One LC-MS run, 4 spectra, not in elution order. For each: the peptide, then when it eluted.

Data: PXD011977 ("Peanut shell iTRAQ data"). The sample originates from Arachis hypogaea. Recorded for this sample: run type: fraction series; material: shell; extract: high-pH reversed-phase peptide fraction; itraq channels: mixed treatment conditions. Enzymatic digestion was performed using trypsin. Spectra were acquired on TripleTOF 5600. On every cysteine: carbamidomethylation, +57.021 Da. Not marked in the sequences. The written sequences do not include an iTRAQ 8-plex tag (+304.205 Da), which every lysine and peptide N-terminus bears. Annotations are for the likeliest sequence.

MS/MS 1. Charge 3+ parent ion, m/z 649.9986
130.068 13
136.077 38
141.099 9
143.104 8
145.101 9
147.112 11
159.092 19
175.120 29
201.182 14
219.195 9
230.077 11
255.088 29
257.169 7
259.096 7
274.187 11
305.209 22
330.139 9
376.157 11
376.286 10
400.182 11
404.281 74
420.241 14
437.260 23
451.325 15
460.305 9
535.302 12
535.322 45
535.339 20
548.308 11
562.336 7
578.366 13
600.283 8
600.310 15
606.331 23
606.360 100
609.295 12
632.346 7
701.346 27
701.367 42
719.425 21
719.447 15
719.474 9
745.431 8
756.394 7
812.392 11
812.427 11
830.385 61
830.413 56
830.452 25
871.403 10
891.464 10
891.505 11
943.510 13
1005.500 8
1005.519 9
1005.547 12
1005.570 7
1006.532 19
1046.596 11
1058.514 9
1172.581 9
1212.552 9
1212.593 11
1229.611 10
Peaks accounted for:
  136.077 Y immonium
  175.120 y1
  230.077 DN internal
  274.187 y2
  376.286 a1
  400.182 IGDN internal
  404.281 b1
  437.260 y3
  535.322 b2
  578.366 a3
  600.310 y4
  606.360 b3
  701.367 y5
  719.447 b4
  812.392 y6-H2O
  830.413 y6
  891.505 b6
  943.510 y7
  1005.547 b7
  1172.581 y9
  1212.552 y10-NH3
  1229.611 y10
Call: VMAIGDNIETYYVR (confidence 99%)
RT (min): 45.7

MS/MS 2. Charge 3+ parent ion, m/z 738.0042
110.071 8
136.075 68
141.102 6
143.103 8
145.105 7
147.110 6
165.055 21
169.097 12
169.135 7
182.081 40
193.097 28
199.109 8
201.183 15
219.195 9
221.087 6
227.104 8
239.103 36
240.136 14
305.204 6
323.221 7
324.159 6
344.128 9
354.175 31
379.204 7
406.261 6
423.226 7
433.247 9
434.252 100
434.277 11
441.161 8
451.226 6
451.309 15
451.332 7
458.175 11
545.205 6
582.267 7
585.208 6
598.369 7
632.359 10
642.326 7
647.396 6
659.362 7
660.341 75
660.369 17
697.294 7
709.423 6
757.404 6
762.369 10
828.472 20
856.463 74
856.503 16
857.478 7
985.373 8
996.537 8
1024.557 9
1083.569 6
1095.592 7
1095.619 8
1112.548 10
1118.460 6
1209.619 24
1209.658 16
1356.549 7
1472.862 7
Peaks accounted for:
  136.075 Y immonium
  141.102 PA-CO internal
  169.097 PA internal
  182.081 y1
  199.109 PE-CO internal
  227.104 PE internal
  239.103 y2
  344.128 PMD internal
  354.175 PAAN internal
  406.261 a1
  423.226 PEPV internal
  434.252 b1
  451.226 PAANP internal
  582.267 PAANPM internal
  632.359 a3
  660.341 b3
  757.404 b4
  828.472 a5
  856.463 b5
  985.373 y9-H2O
  1024.557 b7
  1095.592 b8
  1209.658 b9
  1356.549 y13
Call: EPEPVPAANPMDNSGYGY (confidence 99%)
RT (min): 26.0

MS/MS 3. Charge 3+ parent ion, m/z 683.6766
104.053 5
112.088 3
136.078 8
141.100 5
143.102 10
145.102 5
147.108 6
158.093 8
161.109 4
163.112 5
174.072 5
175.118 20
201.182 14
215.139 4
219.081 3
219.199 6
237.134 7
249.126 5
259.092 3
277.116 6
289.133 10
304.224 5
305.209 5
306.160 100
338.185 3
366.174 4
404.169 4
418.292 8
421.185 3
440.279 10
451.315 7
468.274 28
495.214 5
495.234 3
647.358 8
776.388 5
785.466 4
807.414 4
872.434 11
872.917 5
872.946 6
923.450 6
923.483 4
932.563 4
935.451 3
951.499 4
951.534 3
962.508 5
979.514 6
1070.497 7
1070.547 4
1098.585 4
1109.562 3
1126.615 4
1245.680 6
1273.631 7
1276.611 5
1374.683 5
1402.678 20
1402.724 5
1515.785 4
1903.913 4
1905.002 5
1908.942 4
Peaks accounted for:
  104.053 M immonium
  112.088 R-NH3 immonium
  136.078 Y immonium
  158.093 y1-NH3
  175.118 y1
  259.092 EE internal
  277.116 EF internal
  289.133 y2-NH3
  305.209 intact tag
  306.160 y2
  421.185 y3
  440.279 a1
  468.274 b1
  647.358 y5
  776.388 y6
  872.434 b11++
  923.450 y7
  962.508 b5-NH3
  979.514 b5
  1070.547 y8
  1109.562 b6-NH3
  1273.631 b7
  1402.678 b8
  1515.785 b9
Call: YPREEFFELLDMR (confidence 99%)
RT (min): 46.1

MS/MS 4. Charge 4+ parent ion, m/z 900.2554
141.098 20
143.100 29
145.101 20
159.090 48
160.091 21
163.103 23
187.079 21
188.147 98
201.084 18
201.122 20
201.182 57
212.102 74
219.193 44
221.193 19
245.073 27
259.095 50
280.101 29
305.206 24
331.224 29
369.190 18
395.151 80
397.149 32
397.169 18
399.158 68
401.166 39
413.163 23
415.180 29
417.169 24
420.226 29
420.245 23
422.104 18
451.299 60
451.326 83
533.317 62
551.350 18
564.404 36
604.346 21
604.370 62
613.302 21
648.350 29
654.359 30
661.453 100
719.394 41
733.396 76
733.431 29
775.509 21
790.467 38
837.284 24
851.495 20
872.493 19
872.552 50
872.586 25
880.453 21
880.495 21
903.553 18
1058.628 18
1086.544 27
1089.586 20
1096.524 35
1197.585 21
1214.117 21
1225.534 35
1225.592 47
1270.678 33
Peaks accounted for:
  159.090 W immonium
  415.180 DEVA internal
  420.245 b1
  451.326 y1
  533.317 b2
  564.404 y2
  604.370 b3
  661.453 y3
  733.396 b4
  775.509 y4
  790.467 IKED internal
  872.552 y5
  1058.628 y6
  1225.592 b8
  1270.678 b17++
Call: DLAEFTDEVAEIIKEDLWPNPLK (confidence 99%)
RT (min): 63.7